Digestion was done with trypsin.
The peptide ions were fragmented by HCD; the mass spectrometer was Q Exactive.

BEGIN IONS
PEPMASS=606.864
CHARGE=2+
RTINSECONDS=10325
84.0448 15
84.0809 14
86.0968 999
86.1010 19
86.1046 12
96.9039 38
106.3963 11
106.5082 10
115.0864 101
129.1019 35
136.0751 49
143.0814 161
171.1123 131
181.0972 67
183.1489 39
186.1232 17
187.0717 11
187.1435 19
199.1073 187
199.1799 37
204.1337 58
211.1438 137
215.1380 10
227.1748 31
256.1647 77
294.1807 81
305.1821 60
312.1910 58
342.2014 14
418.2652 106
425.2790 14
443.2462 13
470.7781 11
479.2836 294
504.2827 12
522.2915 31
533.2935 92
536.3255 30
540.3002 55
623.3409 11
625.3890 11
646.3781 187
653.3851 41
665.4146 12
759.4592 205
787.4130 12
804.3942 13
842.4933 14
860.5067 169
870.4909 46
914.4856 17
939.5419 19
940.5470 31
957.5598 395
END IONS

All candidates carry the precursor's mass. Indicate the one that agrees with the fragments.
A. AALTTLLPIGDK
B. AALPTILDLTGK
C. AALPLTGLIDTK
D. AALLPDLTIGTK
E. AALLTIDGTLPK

B.

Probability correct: 99%
Peak annotations: {"imm(L/I)": 86.0968, "y9": 957.5598, "y9²⁺": 479.2836, "y7": 759.4592, "internal PT": 199.1073, "y6": 646.3781, "y8": 860.5067, "b2": 143.0814, "internal LP": 211.1438, "internal PT-CO": 171.1123, "y4": 418.2652, "a2": 115.0864, "y5": 533.2935, "internal LPT-H2O": 294.1807, "b3": 256.1647, "internal PT-H2O": 181.0972, "y3": 305.1821, "y2": 204.1337, "internal LPT": 312.1910, "internal PTILD": 540.3002, "internal PTILDL": 653.3851, "internal LP-CO": 183.1489, "internal IL-CO": 199.1799, "y1-H2O": 129.1019, "internal IL": 227.1748, "internal TI-CO": 187.1435, "y9-H2O": 939.5419, "y2-H2O": 186.1232, "y8-H2O": 842.4933, "imm(K-NH3)": 84.0809, "internal ILD": 342.2014, "internal TILD": 443.2462, "internal TI": 215.1380}